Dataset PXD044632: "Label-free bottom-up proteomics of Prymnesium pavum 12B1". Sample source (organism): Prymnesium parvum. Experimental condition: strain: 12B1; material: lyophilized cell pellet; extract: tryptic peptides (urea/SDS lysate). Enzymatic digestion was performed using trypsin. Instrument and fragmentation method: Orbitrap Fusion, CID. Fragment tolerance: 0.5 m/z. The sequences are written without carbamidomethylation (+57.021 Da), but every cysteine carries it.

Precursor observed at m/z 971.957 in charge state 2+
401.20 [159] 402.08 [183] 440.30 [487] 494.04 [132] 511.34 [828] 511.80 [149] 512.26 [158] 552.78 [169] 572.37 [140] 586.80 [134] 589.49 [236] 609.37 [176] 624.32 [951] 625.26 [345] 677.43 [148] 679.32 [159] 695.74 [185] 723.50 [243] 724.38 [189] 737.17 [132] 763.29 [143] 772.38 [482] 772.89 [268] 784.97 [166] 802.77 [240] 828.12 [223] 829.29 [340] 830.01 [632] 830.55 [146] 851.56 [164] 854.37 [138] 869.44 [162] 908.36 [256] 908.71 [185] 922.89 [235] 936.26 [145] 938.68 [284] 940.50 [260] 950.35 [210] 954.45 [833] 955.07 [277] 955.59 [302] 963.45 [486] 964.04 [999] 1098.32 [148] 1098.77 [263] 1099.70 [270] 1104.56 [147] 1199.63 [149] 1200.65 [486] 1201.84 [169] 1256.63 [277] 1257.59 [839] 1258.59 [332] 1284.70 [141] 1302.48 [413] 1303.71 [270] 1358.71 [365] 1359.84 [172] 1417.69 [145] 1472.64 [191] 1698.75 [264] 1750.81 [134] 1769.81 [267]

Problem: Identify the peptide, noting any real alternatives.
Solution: VWDANTGTCSQVLAGHAR, 0.99

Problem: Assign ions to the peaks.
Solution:
mz,ion
440.30,y4
511.34,y5
624.32,y6
723.50,y7
851.56,y8
938.68,y9
1098.77,y10
1199.63,y11
1256.63,y12
679.32,y13++
829.29,y16++
401.20,b3
1750.81,b17-H2O
963.45,prec-H2O++
625.26,y6 isotope

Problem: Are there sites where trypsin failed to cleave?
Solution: There are none.

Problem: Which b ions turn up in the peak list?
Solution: b3.